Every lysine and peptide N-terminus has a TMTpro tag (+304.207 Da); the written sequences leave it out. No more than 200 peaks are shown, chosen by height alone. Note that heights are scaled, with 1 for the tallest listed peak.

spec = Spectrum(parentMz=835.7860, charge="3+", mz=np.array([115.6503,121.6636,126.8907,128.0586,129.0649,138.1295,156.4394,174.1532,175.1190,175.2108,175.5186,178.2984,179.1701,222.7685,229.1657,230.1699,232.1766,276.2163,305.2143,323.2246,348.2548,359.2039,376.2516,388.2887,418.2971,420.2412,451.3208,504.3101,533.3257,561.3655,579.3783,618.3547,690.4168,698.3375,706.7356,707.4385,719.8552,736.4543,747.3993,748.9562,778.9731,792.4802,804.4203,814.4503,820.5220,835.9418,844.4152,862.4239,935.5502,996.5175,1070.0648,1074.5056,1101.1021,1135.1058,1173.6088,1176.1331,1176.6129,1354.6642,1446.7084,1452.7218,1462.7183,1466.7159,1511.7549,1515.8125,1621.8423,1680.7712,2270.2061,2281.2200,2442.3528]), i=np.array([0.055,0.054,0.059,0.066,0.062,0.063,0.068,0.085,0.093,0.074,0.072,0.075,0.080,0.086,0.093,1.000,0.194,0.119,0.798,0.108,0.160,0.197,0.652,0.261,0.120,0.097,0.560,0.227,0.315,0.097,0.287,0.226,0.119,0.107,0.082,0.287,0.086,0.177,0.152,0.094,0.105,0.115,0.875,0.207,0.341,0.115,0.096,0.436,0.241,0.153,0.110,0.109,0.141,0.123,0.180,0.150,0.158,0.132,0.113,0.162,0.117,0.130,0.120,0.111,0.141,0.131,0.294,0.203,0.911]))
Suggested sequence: AQNEDM[Oxidation]EKDLQQK
Certainty: almost certain, 99%
Modifications: oxidation on M6
Elemental formula: C87[13C]21H180N22[15N]6O36S
Precursor error: -0.0 ppm
Intensity explained: 38%
Bonds covered: 11 of 12
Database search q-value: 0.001
Protein match: Laminin subunit alpha-2 (Lama2, Q60675)
Residues: 1759-1771
Species: Mus musculus
Observed mass: 2504.336 Da
Residues whose order the peaks leave open: E7-K8
Annotation: cleaved tag = 305.2143; a1 = 348.2548; b1 = 376.2516; y1 = 451.3208; b2 = 504.3101; y2-H2O = 561.3655; y2 = 579.3783; b3 = 618.3547; y3-NH3 = 690.4168; y3 = 707.4385; b4 = 747.3993; y7++ = 748.9562; precursor-CH4SO+++ = 814.4503; y4 = 820.5220; b5-H2O = 844.4152; b5 = 862.4239; y5 = 935.5502; b7-CH4SO = 1074.5056; b9-CH4SO = 1621.8423

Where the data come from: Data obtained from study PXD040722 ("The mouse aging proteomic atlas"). Sample from Mus musculus. The proteins had been digested by trypsin. Measurements were performed with Orbitrap Fusion Lumos as the instrument.